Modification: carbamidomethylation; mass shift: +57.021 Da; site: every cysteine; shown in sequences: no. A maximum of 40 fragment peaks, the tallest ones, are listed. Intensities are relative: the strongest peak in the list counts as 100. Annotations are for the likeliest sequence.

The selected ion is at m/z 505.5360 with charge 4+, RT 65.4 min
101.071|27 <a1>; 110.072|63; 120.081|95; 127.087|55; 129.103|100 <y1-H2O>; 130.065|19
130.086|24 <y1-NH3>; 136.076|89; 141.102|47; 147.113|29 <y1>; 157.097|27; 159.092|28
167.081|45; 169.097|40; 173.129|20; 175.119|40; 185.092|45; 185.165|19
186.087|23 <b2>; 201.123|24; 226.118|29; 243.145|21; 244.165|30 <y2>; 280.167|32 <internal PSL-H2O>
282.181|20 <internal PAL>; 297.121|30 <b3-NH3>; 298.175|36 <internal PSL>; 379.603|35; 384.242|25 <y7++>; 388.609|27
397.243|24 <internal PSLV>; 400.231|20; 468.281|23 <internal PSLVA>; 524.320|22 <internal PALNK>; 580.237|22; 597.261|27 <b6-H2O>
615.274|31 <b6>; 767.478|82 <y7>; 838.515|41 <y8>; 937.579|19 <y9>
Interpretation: QGQETAVAPSLVAPALNKPK
Confidence: good, 90%
Modifications: none | Chemical formula: C89H151N25O28 | Precursor mass error: -0.6 ppm | Intensity explained: 44% | Source protein: Microtubule-associated protein RP/EB family member 1 (MAPRE1, Q15691) | Organism: Homo sapiens | Order not fixed by the main ion series: Q1-G2, Q3-A6, V7-L11, P14-K18

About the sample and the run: The sample was prepared from Homo sapiens. Sample conditions: strain: HUVEC (primary human umbilical vein endothelial cells); material: endothelial cells; treatment: interleukin 1-beta; extract: cytoplasmic fraction; method: Q Exactive, data-dependent acquisition, label-free. Digestion: trypsin. Frag. method: HCD.